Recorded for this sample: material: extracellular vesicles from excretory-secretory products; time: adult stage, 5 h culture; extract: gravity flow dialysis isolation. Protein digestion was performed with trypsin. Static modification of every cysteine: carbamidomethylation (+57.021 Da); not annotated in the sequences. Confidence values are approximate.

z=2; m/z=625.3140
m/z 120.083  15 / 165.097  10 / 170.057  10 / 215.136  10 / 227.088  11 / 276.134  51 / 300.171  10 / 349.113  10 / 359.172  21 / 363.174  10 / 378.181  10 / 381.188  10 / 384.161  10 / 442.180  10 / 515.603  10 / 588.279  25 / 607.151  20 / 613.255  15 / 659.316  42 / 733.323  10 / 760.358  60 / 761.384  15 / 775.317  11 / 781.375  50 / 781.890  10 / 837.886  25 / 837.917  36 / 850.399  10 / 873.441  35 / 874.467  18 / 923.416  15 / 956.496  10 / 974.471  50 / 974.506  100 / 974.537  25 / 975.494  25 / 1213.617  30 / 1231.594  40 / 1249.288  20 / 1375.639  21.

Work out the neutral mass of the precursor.
Result 1248.613 Da; calc: (m/z − 1.00728) × 2.

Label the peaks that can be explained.
y4 at 588.279, y5 at 659.316, y6 at 760.358, y7 at 873.441, y8 at 974.506, b2 at 276.134, y8-18 at 956.496, b3-18 at 359.172, immonium F at 120.083

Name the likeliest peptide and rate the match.
FQTITASYYR, 0.99

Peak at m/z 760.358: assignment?
Peak m/z 760.358 -> y6: the last 6 residues (TASYYR), charge 1+.

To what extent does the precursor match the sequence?
The m/z calculates to 625.3142, so the error is -0.4 ppm.